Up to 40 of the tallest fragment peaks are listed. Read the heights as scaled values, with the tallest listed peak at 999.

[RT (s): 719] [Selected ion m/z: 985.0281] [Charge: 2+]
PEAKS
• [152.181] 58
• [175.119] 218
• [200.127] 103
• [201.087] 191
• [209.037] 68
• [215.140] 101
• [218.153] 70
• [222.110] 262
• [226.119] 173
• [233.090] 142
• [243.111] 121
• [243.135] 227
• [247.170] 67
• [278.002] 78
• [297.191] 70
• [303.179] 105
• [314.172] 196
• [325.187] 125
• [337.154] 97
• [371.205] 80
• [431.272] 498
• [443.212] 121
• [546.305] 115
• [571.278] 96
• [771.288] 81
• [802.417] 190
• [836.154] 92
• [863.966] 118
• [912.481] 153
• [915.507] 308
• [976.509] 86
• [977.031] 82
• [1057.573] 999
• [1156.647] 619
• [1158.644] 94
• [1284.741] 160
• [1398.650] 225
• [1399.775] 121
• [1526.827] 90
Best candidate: LEAEQNKVAALQQDKQR (0.99)
Modified residues: none
Molecular formula: C82H141N27O29
Calculated monoisotopic mass: 1968.0389 Da
Backbone bonds with an ion: 13 of 16
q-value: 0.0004
Taxon: Nitrospira moscoviensis
Observed mass: 1968.042 Da
Stretches of unproven order: L1-E2
Peak assignments: 175.119 y1 | 201.087 internal-EA | 215.140 a2 | 243.111 internal-QN | 243.135 b2 | 303.179 y2 | 314.172 b3 | 371.205 internal-QNK | 431.272 y3 | 443.212 b4 | 546.305 y4 | 571.278 b5 | 802.417 y6 | 863.966 y15^2+ | 912.481 b8 | 915.507 y7 | 976.509 p-NH3^2+ | 1057.573 y9 | 1156.647 y10 | 1284.741 y11 | 1526.827 y13

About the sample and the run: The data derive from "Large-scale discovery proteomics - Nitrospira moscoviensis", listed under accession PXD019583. The sample derives from Nitrospira moscoviensis. Conditions of this sample: strain: M-1; genome: NZ_CP011801.1; material: cells; medium: NOB mineral salts medium with nitrite; setting: membrane bioreactor, steady state; extract: membrane protein fraction (DDM solubilised). Digestion: trypsin. Acquisition was done on Q Exactive.